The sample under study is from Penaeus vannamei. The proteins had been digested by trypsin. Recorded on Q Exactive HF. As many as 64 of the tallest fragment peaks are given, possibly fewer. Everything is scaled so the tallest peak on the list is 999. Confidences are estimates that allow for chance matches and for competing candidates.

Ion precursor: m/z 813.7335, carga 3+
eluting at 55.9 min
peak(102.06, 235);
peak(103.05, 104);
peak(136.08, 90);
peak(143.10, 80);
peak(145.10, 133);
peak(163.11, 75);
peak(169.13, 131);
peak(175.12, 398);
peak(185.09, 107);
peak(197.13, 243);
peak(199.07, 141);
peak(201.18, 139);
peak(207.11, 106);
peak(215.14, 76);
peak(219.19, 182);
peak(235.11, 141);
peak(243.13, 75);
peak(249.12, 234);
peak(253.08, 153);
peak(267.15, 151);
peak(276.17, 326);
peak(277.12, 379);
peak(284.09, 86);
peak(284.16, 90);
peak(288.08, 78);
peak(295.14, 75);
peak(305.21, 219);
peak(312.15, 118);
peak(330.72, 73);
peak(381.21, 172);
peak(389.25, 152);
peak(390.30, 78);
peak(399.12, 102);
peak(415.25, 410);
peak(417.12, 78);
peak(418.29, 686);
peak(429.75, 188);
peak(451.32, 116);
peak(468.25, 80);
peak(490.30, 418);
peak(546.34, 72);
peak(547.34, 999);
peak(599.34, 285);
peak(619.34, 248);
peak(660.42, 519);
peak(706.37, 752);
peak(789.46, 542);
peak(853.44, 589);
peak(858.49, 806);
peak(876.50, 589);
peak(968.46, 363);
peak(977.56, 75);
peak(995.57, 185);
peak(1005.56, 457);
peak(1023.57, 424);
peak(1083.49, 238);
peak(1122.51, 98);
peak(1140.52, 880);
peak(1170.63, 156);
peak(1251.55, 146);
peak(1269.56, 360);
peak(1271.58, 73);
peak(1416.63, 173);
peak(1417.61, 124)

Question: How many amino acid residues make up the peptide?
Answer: It has 18 residues.

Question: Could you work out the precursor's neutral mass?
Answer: First m/z − 1.00728, then × 3: 2438.179 Da.

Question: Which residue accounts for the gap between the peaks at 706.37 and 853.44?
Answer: Taking the difference yields 147.07, in agreement with phenylalanine (F), residue mass 147.07.

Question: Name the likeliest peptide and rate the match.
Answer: [iTRAQ8plex]-IEIESFFEGDDFSETLTR (99%)

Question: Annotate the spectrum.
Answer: b2 547.34; y10 1140.52; b5-H2O 858.49; y6 706.37; b1 418.29; b5 876.50; y7 853.44; b4 789.46; b3 660.42; b6-H2O 1005.56; b6 1023.57; y4 490.30; y1 175.12; int(FE) 277.12; y8 968.46; y11 1269.56; y2 276.17; y5 619.34; int(TL-H2O) 197.13; y9 1083.49; immonium E 102.06; int(FE-CO) 249.12; a6 995.57; y12 1416.63; b7 1170.63; y3 389.25; int(FF-CO) 267.15; y11-H2O 1251.55; int(SF) 235.11; int(SF-CO) 207.11; y10-H2O 1122.51; int(EGDD) 417.12; int(GDD) 288.08; a1 390.30; int(TL) 215.14; int(FF) 295.14; int(EI) 243.13